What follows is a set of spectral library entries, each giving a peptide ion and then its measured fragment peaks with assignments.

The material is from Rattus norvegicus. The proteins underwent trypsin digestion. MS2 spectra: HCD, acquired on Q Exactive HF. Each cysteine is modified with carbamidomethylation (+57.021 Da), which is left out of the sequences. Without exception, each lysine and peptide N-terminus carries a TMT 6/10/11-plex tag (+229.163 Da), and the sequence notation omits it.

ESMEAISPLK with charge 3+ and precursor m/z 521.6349
102.056 18 immonium E
104.053 6 immonium M
110.072 38
120.081 19
136.076 15
157.097 10 internal SP-28
157.134 5
175.119 15
183.150 13 internal PL-28
185.092 9 internal SP
201.124 8 internal IS
211.144 5 internal PL
230.171 43 tag ion
237.650 5
248.181 31
293.710 46 y3^2+
337.227 9 y4^2+
349.860 6
359.214 8 b1
376.276 100 y1
376.747 7
377.239 6
380.209 7
386.260 5
388.222 6
433.298 8
446.245 6 b2
455.757 18
458.280 5
469.755 13
471.314 6
489.361 49 y2
491.305 16
503.323 9
504.273 5
513.336 5
524.285 16
538.284 17
577.274 13
577.364 5
586.415 76 y3
602.352 5
638.373 8
654.346 8
673.451 36 y4
678.335 7 a4
684.381 5
688.372 16
700.388 7
706.329 62 b4
710.888 12
749.371 10 a5
759.411 58
761.393 7
770.401 12
777.366 97 b5
813.433 11
829.430 6
855.449 8
872.493 20
890.448 15 b6
912.469 6
943.531 14
977.477 6 b7
Reliability: high

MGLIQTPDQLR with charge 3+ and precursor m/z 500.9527
101.072 14 immonium Q
102.056 10
110.072 69
120.081 35
136.076 6
156.077 100
158.093 4 y1-17
175.119 18 y1
185.093 4
201.123 6
213.087 4
216.953 4
216.972 4
217.224 8
230.170 19 tag ion
248.181 33
255.146 7
288.203 8 y2
314.675 10 y5^2+
343.254 6
345.195 8
376.276 20
387.250 17
391.698 4
416.263 17 y3
418.234 14 b2
430.288 7
435.779 6
458.282 20
468.251 23
475.345 7
478.323 11
489.356 6
492.323 10
503.333 10
513.360 6
514.363 7
517.246 12
520.829 14
531.317 61 b3
549.340 47
572.316 5
608.878 23
622.875 16
628.342 37 y5
630.336 7
631.860 5
642.424 7
644.401 25 b4
672.407 6
686.368 9
699.351 4
729.391 12 y6
770.461 4
771.467 14
773.488 9
800.398 10
818.412 5
822.415 6
839.435 5 y7-18
840.422 5 y7-17
871.443 4
889.454 9
1097.673 8
Reliability: high

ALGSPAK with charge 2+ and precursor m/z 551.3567
110.072 6
122.200 7
141.758 7
147.216 6
173.093 9
173.151 7
217.171 59
217.197 13
230.171 92 tag ion
273.213 17 a1
283.454 7
301.208 65 b1
304.315 9
305.641 6
345.197 10
376.275 30 y1
386.298 8 a2
411.247 7
411.305 9
414.292 47 b2
471.316 23 b3
486.288 23
527.143 6
530.354 13 a4
541.835 6
542.350 9 parent-18^2+
544.281 8
544.366 68 y3
558.346 46 b4
560.366 10
631.397 17 y4
669.404 7
685.502 6
688.420 58 y5
711.743 6
726.438 11 b6
801.501 45 y6
872.538 29
943.576 43
944.580 100
Reliability: high